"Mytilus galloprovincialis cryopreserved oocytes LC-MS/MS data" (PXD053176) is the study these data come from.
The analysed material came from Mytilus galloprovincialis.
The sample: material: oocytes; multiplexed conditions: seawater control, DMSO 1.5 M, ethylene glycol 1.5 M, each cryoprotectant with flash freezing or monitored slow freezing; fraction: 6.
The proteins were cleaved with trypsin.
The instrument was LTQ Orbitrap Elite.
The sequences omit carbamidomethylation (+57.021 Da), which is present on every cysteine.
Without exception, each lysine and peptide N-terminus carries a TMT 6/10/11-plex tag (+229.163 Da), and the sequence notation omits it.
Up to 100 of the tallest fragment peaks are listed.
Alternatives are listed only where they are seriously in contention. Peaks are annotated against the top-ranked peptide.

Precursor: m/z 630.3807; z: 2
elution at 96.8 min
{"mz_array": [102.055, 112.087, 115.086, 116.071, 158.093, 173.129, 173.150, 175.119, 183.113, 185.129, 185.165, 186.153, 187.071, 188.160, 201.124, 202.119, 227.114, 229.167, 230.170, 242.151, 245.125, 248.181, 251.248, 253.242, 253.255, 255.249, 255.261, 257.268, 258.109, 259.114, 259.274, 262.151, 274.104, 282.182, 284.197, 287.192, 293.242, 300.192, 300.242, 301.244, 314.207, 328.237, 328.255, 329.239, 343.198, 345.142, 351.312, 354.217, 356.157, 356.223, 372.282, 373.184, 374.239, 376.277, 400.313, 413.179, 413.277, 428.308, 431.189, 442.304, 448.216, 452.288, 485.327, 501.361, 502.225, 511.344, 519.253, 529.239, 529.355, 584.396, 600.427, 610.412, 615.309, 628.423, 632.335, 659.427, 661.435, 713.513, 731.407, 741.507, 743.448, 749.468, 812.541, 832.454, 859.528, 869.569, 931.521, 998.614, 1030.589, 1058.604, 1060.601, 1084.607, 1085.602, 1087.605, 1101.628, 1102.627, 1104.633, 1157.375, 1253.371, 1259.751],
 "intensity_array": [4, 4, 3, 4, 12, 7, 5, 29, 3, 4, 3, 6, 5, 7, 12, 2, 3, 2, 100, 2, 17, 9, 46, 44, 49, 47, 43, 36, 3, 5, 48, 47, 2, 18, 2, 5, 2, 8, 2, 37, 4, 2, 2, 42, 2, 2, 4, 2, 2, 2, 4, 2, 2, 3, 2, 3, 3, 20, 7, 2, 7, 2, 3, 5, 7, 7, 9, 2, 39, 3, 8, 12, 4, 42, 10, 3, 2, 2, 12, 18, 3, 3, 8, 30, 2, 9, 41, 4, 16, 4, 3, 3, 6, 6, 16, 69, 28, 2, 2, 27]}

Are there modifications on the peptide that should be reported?
No modification to report.

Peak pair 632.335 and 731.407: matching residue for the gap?
The difference is 99.072, which corresponds to valine (V), residue mass 99.068.

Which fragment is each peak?
175.119 -> y1 +R; 262.151 -> y2 +S; 448.216 -> y4 +GE; 519.253 -> y5 +A; 632.335 -> y6 +I; 731.407 -> y7 +V; 832.454 -> y8 +T; 931.521 -> y9 +V; 329.239 -> b1 +V; 428.308 -> b2 +V; 529.355 -> b3 +T; 628.423 -> b4 +V; 741.507 -> b5 +I; 812.541 -> b6 +A; 869.569 -> b7 +G; 998.614 -> b8 +E; 158.093 -> y1-NH3; 245.125 -> y2-NH3; 373.184 -> y3-H2O; 431.189 -> y4-NH3; 502.225 -> y5-NH3; 615.309 -> y6-NH3; 511.344 -> b3-H2O; 610.412 -> b4-H2O; 301.244 -> a1; 400.313 -> a2; 501.361 -> a3; 600.427 -> a4; 713.513 -> a5; 1259.751 -> precursor; 242.151 -> int IAG; 258.109 -> int AGE; 274.104 -> int GES; 282.182 -> int VTV-H2O; 284.197 -> int VIA; 300.192 -> int VTV; 314.207 -> int TVI; 345.142 -> int AGES; 413.277 -> int VTVI; 102.055 -> Imm-E; 112.087 -> Imm-R-NH3; 230.170 -> intact tag

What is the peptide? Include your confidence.
VVTVIAGESR
Confidence in the match: 99%

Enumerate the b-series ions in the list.
b1, b2, b3, b4, b5, b6, b7 and b8.

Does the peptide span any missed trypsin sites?
No missed sites.